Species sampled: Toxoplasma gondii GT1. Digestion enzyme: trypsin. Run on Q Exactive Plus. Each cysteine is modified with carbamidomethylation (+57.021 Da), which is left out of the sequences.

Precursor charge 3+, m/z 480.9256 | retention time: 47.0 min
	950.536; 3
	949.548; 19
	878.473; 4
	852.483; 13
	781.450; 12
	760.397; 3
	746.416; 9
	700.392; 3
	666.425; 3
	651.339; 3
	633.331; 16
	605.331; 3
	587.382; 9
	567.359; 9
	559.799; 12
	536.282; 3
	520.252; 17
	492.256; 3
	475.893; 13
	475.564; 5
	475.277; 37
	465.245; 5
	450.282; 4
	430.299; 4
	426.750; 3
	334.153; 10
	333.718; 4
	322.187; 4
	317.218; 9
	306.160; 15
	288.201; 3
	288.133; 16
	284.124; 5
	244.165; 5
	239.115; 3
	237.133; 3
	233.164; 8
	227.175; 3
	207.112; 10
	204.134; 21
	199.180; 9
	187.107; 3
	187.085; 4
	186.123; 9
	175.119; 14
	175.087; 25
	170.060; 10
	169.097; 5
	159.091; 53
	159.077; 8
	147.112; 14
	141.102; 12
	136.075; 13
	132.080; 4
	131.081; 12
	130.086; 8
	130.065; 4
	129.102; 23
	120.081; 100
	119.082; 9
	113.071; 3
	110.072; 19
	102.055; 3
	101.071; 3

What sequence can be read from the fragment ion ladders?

Precursor at m/z 480.9256 and 3+, hence neutral mass 1439.755 Da.

y ladder from the C-terminus, baseline water + proton = 19.018:
y1 147.112: +128.094 = K
y2 204.134: +57.022 = G
y3 317.218: +113.084 = L/I
y4 430.299: +113.081 = L/I
y5 567.359: +137.060 = H
y6 666.425: +99.066 = V
y7 781.450: +115.025 = D
y8 852.483: +71.033 = A
y9 949.548: +97.065 = P
How far from the last y ion to MH+? 491.21 = unidentified residues

So far the sequence reads [491.21]PADVHLLGK, with masses in place of the unread parts. Leu and Ile weigh the same, so both are written L.

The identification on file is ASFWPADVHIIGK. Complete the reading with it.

ASFW weighs 491.217, for the gap of 491.21.
Whole peptide: calculated 1439.756 Da, measured 1439.755.

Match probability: 99%
Annotated peaks: [(110.072, "imm. H"), (120.081, "imm. F"), (129.102, "y1-H2O"), (130.086, "y1-NH3"), (131.081, "a2"), (141.102, "internal PA-CO"), (147.112, "y1"), (159.077, "b2"), (159.091, "imm. W"), (169.097, "internal PA"), (186.123, "y2-H2O"), (187.107, "y2-NH3"), (199.180, "internal II-CO"), (204.134, "y2"), (227.175, "internal II"), (237.133, "internal VH"), (284.124, "internal PAD"), (288.133, "b3-H2O"), (306.160, "internal FW-CO"), (317.218, "y3"), (333.718, "y6++"), (334.153, "internal FW"), (426.750, "y8++"), (430.299, "y4"), (465.245, "internal DVHI"), (475.277, "y9++"), (520.252, "internal PADVH"), (559.799, "y10-NH3++"), (567.359, "y5"), (633.331, "y11-NH3++"), (666.425, "y6"), (781.450, "y7"), (852.483, "y8"), (949.548, "y9")]